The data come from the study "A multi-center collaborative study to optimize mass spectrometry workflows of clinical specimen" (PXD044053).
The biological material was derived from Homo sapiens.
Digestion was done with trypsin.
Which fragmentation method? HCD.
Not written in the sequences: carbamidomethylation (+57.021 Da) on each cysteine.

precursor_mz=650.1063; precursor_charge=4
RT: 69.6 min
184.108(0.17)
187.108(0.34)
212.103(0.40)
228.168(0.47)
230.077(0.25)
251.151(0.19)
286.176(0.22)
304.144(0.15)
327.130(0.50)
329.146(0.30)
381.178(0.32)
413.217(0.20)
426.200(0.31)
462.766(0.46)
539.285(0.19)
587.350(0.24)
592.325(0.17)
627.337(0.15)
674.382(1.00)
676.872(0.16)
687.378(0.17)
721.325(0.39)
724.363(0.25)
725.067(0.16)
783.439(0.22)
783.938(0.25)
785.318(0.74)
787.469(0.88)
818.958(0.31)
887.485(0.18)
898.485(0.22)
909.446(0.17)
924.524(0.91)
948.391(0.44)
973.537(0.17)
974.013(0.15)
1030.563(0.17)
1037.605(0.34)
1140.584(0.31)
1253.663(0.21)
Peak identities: 587.350 (y5); 674.382 (y6); 787.469 (y7); 924.524 (y8); 462.766 (y8++); 1037.605 (y9); 783.439 (y14++); 818.958 (y15++); 887.485 (y16++); 973.537 (y18++); 212.103 (b2); 327.130 (b3); 426.200 (b4); 539.285 (b5); 724.363 (b14++); 184.108 (a2); 187.108 (int. SV); 230.077 (int. ND); 251.151 (int. LH); 286.176 (int. LAT); 329.146 (int. NDV); 783.938 (y14++ 13C)
Proposed peptide: PNDVILATHASVDNLLHLSGLLER
Posterior probability: 0.99
Modified residues: none | Elemental formula: C114H189N33O36 | Calculated monoisotopic mass: 2596.3973 Da | Backbone bonds with an ion: 14 of 23 | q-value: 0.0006 | Source protein: Beta-1,4-glucuronyltransferase 1 (B4GAT1, O43505) | Position in protein: 92-115 | Measured neutral mass: 2596.396 Da | Specificity: one end was not made by the enzyme